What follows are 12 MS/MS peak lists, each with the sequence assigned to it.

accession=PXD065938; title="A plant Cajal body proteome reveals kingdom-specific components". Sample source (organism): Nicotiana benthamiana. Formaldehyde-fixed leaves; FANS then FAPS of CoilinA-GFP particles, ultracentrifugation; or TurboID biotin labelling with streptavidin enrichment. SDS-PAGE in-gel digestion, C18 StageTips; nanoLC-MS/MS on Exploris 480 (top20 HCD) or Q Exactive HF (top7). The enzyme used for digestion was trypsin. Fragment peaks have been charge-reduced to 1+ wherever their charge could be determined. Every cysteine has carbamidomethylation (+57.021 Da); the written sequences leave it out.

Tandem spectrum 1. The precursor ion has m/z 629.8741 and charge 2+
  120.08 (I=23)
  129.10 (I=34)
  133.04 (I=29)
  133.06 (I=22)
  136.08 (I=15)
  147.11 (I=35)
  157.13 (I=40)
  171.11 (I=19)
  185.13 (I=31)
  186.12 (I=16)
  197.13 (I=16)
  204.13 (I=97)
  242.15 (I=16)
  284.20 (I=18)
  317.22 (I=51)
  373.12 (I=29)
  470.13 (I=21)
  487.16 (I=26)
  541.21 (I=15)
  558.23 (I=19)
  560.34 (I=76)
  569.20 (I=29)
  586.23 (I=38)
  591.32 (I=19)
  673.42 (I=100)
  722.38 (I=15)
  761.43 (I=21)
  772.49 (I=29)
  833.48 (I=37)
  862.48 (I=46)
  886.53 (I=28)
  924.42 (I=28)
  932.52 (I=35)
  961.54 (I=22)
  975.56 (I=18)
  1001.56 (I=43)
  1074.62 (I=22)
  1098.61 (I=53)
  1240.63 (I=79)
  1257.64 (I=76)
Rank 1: AILQELM[Oxidation]VVVK (probable, 90%)
Modified residues: oxidation on M7; Chemical formula: C57H103N13O16S; Theoretical neutral mass: 1257.7366 Da; Cleavages seen: 4 of 10
Fragment annotation: 157.13 [a2+]; 833.48 [y7+]; 147.11 [y1+]; 129.10 [y1-H2O+]; 185.13 [b2+]; 961.54 [y8+]; 1074.62 [y9+]

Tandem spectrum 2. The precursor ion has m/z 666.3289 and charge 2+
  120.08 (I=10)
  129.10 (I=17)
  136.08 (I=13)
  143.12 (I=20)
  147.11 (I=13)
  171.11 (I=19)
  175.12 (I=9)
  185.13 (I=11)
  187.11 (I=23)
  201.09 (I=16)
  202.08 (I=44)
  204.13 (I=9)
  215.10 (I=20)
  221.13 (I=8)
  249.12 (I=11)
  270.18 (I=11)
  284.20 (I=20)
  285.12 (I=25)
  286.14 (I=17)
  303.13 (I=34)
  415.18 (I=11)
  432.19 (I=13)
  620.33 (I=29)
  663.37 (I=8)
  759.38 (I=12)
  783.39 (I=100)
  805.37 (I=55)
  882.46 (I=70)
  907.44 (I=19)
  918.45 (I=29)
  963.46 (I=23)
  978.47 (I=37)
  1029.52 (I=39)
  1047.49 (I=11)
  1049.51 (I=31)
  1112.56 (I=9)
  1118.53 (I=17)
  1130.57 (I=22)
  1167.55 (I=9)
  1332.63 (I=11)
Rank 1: SNTFVYSADTVK (confident, 99%)
Modified residues: none; Chemical formula: C59H90N14O21; Theoretical neutral mass: 1330.6405 Da; Cleavages seen: 6 of 11
Fragment annotation: 783.39 [y7+]; 882.46 [y8+]; 202.08 [b2+]; 1029.52 [y9+]; 303.13 [b3+]; 620.33 [y6+]; 285.12 [b3-H2O+]; 1130.57 [y10+]; 129.10 [y1-H2O+]; 432.19 [b4-H2O+]; 136.08 [imm(Y)]; 147.11 [y1+]; 249.12 [internal TF]; 120.08 [imm(F)]; 1112.56 [y10-H2O+]; 221.13 [internal TF-CO]

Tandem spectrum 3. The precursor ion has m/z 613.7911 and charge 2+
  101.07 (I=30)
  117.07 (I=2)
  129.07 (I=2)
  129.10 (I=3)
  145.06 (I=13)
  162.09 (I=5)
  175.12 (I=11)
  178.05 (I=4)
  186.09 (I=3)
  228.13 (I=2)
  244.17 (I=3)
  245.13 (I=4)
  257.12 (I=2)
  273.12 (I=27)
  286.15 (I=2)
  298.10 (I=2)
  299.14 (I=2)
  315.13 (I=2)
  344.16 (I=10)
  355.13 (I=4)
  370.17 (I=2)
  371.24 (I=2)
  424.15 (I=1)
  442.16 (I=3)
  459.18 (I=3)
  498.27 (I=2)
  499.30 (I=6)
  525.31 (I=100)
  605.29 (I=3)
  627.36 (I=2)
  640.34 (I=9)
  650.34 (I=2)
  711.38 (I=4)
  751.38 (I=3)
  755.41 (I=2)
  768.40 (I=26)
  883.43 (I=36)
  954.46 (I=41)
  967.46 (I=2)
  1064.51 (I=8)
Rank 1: SGQADGADPGPVR (confident, 99%)
Modified residues: none; Chemical formula: C49H79N17O20; Theoretical neutral mass: 1225.5687 Da; Cleavages seen: 9 of 12
Fragment annotation: 525.31 [y5+]; 954.46 [y10+]; 883.43 [y9+]; 101.07 [imm(Q)]; 273.12 [b3+]; 768.40 [y8+]; 145.06 [b2+]; 175.12 [y1+]; 344.16 [b4+]; 640.34 [y6+]; 1064.51 [y11-H2O+]; 711.38 [y7+]; 245.13 [a3+]; 186.09 [internal GQ]; 459.18 [b5+]; 442.16 [b5-NH3+]; 129.07 [internal GA]; 315.13 [internal QAD]; 117.07 [a2+]; 371.24 [y3+]; 257.12 [internal GQA]

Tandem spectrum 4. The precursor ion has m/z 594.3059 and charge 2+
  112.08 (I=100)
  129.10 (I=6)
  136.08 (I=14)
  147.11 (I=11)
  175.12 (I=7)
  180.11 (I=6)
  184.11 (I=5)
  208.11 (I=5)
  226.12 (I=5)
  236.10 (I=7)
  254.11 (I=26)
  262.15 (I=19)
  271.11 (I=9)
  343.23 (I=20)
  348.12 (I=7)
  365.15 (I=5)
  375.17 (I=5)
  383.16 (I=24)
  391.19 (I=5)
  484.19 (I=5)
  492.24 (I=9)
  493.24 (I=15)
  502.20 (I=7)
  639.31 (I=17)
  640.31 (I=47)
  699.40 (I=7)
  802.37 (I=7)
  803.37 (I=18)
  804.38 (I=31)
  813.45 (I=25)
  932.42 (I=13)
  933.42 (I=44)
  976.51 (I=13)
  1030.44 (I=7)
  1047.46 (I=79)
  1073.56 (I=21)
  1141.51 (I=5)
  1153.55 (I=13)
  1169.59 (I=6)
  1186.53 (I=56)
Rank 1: NPYNENLPVK (confident, 99%)
Modified residues: none; Chemical formula: C53H82N14O17; Theoretical neutral mass: 1186.5982 Da; Cleavages seen: 6 of 9
Fragment annotation: 813.45 [y7+]; 1073.56 [y9+]; 343.23 [y3+]; 136.08 [imm(Y)]; 976.51 [y8+]; 147.11 [y1+]; 699.40 [y6+]; 129.10 [y1-H2O+]; 184.11 [a2+]; 375.17 [b3+]

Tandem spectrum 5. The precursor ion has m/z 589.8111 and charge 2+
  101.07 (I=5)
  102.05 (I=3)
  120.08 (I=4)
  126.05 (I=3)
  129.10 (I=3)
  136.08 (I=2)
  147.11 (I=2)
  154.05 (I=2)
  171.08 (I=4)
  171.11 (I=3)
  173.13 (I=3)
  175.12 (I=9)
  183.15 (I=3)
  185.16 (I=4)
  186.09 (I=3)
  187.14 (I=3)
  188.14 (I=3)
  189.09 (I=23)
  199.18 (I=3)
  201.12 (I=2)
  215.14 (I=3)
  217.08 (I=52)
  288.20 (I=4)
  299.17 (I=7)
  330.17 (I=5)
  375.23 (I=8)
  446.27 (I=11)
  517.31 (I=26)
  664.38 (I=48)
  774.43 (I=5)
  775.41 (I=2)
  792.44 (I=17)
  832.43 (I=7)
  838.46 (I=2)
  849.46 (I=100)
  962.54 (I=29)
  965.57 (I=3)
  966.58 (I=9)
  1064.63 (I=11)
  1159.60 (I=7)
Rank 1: SEIGQFAASIR (confident, 99%)
Modified residues: none; Chemical formula: C51H83N15O17; Theoretical neutral mass: 1177.6091 Da; Cleavages seen: 9 of 10
Fragment annotation: 849.46 [y8+]; 217.08 [b2+]; 664.38 [y6+]; 962.54 [y9+]; 517.31 [y5+]; 189.09 [a2+]; 792.44 [y7+]; 446.27 [y4+]; 175.12 [y1+]; 375.23 [y3+]; 299.17 [internal IGQ]; 832.43 [y8-NH3+]; 330.17 [b3+]; 774.43 [y7-H2O+]; 101.07 [imm(Q)]; 120.08 [imm(F)]; 288.20 [y2+]; 173.13 [internal SI-CO]; 171.11 [internal IG]; 186.09 [internal GQ]; 102.05 [imm(E)]; 775.41 [y7-NH3+]; 201.12 [internal SI]

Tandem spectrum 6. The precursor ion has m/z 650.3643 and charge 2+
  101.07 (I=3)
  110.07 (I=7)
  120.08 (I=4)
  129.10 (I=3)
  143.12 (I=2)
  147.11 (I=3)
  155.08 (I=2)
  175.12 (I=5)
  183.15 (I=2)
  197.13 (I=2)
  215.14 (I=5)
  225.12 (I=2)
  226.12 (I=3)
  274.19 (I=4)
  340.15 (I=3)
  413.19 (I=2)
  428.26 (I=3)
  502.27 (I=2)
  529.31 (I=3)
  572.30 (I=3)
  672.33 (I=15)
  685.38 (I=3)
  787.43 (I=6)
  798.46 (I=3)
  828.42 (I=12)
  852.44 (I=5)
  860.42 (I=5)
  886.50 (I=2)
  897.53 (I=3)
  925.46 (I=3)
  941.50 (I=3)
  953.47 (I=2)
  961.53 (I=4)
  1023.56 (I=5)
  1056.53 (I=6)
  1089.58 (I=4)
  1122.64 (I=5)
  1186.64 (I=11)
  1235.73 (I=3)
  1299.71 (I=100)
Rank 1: LPQYLILHM[Oxidation]R (confident, 99%)
Modified residues: oxidation on M9; Chemical formula: C60H98N16O14S; Theoretical neutral mass: 1298.7169 Da; Cleavages seen: 7 of 9
Fragment annotation: 1299.71 [p+]; 1186.64 [y9+]; 110.07 [imm(H)]; 1122.64 [y9-CH4SO+]; 175.12 [y1+]; 961.53 [y7+]; 1089.58 [y8+]; 897.53 [y7-CH4SO+]; 101.07 [imm(Q)]; 572.30 [y4+]; 798.46 [y6+]; 685.38 [y5+]; 183.15 [a2+]; 502.27 [b4+]

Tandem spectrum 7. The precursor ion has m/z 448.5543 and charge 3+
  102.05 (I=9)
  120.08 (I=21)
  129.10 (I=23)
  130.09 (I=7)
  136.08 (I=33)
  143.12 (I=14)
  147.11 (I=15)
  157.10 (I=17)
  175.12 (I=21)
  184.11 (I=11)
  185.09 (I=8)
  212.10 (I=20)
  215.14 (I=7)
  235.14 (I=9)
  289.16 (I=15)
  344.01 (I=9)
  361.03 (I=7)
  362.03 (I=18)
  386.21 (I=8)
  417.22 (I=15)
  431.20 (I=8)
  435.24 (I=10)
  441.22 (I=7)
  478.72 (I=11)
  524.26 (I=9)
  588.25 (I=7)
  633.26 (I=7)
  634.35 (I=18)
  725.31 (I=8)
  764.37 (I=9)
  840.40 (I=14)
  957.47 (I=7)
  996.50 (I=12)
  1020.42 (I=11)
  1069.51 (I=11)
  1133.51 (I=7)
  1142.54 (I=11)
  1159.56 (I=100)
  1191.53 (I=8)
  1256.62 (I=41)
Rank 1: SPYRPYYQGGR (confident, 99%)
Modified residues: none; Chemical formula: C61H86N18O17; Theoretical neutral mass: 1342.6418 Da; Cleavages seen: 8 of 10
Fragment annotation: 1159.56 [y9+]; 1256.62 [y10+]; 136.08 [imm(Y)]; 175.12 [y1+]; 157.10 [a2+]; 417.22 [y4+]; 289.16 [y3+]; 840.40 [y7+]; 996.50 [y8+]; 1142.54 [y9-NH3+]; 764.37 [b6+]; 185.09 [b2+]

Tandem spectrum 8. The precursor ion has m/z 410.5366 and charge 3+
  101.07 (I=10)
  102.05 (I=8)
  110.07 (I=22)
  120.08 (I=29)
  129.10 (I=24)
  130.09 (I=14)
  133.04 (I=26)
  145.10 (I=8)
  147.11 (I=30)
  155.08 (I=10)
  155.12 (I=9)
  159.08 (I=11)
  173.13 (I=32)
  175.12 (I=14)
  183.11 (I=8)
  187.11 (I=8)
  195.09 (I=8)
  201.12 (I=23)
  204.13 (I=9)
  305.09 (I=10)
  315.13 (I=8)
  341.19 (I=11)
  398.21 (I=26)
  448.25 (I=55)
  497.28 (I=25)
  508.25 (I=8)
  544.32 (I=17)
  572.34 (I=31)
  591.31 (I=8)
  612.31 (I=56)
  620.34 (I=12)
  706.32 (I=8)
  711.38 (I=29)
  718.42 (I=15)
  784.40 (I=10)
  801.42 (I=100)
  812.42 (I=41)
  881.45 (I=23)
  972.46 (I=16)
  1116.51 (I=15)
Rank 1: ISGCTVDVGHGK (confident, 99%)
Modified residues: only the fixed ones; Chemical formula: C50H84N16O18S; Theoretical neutral mass: 1228.5870 Da; Cleavages seen: 11 of 11
Fragment annotation: 612.31 [y6+]; 812.42 [y8+]; 173.13 [a2+]; 147.11 [y1+]; 711.38 [y7+]; 133.04 [imm(C(cam))]; 398.21 [y4+]; 497.28 [y5+]; 129.10 [y1-H2O+]; 201.12 [b2+]; 110.07 [imm(H)]; 972.46 [y9+]; 1116.51 [y11+]; 130.09 [y1-NH3+]; 341.19 [y3+]; 305.09 [internal SGC]; 204.13 [y2+]; 183.11 [b2-H2O+]; 187.11 [y2-NH3+]; 195.09 [internal GH]

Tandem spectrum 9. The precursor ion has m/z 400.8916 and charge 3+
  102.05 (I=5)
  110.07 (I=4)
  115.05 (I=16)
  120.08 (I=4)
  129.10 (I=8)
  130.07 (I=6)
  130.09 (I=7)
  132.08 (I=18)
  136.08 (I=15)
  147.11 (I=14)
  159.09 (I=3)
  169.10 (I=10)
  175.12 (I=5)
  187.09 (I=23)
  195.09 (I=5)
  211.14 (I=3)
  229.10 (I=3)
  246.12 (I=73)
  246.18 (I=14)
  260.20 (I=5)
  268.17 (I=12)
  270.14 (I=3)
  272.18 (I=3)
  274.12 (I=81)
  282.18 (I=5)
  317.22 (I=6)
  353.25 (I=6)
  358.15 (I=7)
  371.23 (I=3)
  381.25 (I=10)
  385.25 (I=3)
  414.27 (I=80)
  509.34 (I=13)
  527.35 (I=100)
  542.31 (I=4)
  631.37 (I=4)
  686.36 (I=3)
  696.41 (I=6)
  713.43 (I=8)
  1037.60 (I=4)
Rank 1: YGHIVEIELK (probable, 90%)
Modified residues: none; Chemical formula: C56H89N13O16; Theoretical neutral mass: 1199.6550 Da; Cleavages seen: 5 of 9
Fragment annotation: 136.08 [imm(Y)]; 147.11 [y1+]; 129.10 [y1-H2O+]; 358.15 [b3+]; 130.09 [y1-NH3+]; 260.20 [y2+]; 102.05 [imm(E)]; 631.37 [y5+]; 1037.60 [y9+]; 110.07 [imm(H)]; 371.23 [y3-H2O+]

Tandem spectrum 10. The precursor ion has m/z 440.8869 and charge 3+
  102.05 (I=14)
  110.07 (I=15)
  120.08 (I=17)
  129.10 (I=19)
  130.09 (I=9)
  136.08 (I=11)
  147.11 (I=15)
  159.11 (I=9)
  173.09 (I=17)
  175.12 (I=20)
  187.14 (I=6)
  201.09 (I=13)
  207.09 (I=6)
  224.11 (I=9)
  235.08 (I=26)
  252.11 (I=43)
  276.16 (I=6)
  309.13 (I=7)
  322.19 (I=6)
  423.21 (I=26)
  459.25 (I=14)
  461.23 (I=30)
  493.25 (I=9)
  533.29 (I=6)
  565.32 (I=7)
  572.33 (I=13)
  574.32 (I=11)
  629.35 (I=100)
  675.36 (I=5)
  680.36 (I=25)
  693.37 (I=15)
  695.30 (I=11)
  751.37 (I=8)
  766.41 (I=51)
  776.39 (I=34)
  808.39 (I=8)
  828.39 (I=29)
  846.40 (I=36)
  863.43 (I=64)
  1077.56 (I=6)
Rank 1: NEKDM[Oxidation]LINAEK (probable, 90%)
Modified residues: oxidation on M5; Chemical formula: C54H93N15O21S; Theoretical neutral mass: 1319.6391 Da; Cleavages seen: 5 of 10
Fragment annotation: 461.23 [y4+]; 129.10 [y1-H2O+]; 147.11 [y1+]; 102.05 [imm(E)]; 574.32 [y5+]; 130.09 [y1-NH3+]; 1077.56 [y9+]; 276.16 [y2+]

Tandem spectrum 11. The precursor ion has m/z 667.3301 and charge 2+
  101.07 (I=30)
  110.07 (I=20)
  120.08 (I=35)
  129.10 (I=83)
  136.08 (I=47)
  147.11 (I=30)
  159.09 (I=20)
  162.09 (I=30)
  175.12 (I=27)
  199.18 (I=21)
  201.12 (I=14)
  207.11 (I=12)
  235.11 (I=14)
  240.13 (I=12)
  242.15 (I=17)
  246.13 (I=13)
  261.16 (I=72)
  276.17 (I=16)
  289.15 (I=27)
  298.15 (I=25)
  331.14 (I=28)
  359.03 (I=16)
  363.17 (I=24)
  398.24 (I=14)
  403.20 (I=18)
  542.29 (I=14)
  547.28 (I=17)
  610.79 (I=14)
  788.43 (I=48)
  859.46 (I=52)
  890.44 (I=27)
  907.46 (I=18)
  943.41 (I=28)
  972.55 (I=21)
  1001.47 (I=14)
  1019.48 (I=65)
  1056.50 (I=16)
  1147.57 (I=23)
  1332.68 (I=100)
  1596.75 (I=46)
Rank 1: WKETVDDWVR (probable, 90%)
Modified residues: none; Chemical formula: C61H88N16O18; Theoretical neutral mass: 1332.6463 Da; Cleavages seen: 4 of 9
Fragment annotation: 1019.48 [y8+]; 175.12 [y1+]; 890.44 [y7+]; 298.15 [b2-NH3+]; 1147.57 [y9+]; 159.09 [imm(W)]; 1001.47 [y8-H2O+]

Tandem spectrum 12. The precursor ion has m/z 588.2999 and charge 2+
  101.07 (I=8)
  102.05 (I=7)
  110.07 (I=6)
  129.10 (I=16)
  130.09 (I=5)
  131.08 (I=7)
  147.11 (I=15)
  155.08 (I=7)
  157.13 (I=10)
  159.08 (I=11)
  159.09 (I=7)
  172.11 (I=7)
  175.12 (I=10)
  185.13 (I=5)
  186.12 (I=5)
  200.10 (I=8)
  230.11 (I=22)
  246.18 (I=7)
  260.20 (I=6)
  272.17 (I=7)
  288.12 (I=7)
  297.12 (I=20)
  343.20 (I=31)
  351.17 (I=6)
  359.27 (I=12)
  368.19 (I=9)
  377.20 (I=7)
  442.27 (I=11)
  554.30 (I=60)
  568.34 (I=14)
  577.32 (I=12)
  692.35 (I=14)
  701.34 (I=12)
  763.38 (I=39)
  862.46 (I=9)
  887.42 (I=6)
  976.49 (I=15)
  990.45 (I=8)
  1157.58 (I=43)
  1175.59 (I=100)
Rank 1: QANVADSLTEK (confident, 99%)
Modified residues: none; Chemical formula: C48H82N14O20; Theoretical neutral mass: 1174.5830 Da; Cleavages seen: 7 of 10
Fragment annotation: 1175.59 [p+]; 763.38 [y7+]; 297.12 [b3-NH3+]; 129.10 [y1-H2O+]; 147.11 [y1+]; 976.49 [y9+]; 692.35 [y6+]; 577.32 [y5+]; 862.46 [y8+]; 200.10 [b2+]; 101.07 [a1+]; 172.11 [a2+]; 377.20 [y3+]; 102.05 [imm(E)]; 130.09 [y1-NH3+]